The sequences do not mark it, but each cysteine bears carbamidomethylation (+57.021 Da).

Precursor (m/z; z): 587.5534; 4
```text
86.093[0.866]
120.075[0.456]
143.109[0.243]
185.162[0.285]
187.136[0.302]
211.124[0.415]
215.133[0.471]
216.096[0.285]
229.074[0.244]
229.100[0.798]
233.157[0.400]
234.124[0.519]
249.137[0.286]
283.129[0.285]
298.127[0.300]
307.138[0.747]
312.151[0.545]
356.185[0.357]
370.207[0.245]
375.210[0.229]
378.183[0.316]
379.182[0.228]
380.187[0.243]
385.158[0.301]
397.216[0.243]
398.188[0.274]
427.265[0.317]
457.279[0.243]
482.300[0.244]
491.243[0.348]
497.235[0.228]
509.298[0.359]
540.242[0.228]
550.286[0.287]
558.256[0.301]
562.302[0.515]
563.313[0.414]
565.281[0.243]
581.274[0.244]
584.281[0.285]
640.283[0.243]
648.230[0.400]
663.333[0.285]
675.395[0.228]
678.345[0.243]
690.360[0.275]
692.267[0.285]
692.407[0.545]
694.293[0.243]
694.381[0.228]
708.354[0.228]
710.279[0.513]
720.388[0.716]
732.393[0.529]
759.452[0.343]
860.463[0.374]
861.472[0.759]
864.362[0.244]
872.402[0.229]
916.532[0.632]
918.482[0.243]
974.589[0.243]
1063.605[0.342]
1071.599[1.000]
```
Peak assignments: [(307.14, "y_2 +CK"), (378.18, "y_3 +A"), (562.30, "y_5 +AL"), (675.40, "y_6 +I"), (860.46, "y_9 +GAG"), (710.28, "b_7"), (692.27, "b_7-H2O"), (234.12, "a_2")]
What it could be:
#1 NFYGGNGIVGAQVPLGAGIALACK [90%]
Modified residues: only the fixed ones
Precursor error: -13.2 ppm
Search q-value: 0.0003
Species: Homo sapiens
Precursor neutral mass: 2346.184 Da

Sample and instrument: Species: Homo sapiens. Protein digestion was performed with trypsin. Spectrometer: TripleTOF 5600.